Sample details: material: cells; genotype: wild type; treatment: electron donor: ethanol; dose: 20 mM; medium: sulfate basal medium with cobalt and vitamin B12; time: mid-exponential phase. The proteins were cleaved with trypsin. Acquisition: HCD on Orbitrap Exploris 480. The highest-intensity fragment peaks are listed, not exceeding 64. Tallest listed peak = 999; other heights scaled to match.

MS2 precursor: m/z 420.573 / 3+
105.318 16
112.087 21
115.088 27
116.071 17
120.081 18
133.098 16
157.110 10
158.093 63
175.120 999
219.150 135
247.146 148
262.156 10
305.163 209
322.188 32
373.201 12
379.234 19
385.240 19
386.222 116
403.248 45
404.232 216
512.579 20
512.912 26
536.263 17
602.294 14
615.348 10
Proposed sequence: TTRQDVLDALK (0.60)
Observed mass: 1258.697 Da
Fragment matches:
602.294 b5
112.087 imm. R-NH3